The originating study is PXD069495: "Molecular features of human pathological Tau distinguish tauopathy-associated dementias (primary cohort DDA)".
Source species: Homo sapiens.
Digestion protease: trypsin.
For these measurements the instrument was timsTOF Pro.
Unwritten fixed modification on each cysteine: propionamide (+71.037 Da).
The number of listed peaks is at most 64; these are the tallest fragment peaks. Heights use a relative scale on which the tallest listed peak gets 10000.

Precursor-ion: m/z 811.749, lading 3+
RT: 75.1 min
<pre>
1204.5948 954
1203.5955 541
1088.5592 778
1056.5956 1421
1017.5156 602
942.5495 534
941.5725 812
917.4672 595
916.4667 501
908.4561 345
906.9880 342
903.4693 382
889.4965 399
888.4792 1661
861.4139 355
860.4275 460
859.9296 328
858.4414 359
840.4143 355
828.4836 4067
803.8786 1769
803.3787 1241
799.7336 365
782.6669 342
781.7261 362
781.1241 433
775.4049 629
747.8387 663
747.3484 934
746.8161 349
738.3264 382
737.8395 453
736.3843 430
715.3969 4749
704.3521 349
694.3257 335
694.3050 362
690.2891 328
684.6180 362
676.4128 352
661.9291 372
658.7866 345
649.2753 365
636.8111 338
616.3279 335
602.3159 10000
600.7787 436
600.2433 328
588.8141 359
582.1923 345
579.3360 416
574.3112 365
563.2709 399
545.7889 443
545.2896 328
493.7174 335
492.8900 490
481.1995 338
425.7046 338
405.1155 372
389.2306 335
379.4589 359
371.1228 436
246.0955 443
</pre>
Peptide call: KPYEGSILEADCDILIPAASEK
Est. probability: 90%
Chemical formula: C107H173N25O37S
Calculated mass: 2432.2145 Da
Explained intensity: 61%
Protein match: Glutamate dehydrogenase 1, mitochondrial (GLUD1, P00367)
Precursor neutral mass: 2432.225 Da
Peptide ends: one end was not made by the enzyme
Matched peaks: y6 602.32 | y7 715.40 | b13-H2O²⁺ 737.84 | b13-NH3²⁺ 738.33 | b7 775.40 | b14²⁺ 803.38 | b14²⁺ 13C 803.88 | y8 828.48 | b15²⁺ 859.93 | b15²⁺ 13C 860.43 | b8 888.48 | b16²⁺ 916.47 | y9 941.57 | b9 1017.52 | y10 1056.60 | b10 1088.56 | b11 1203.60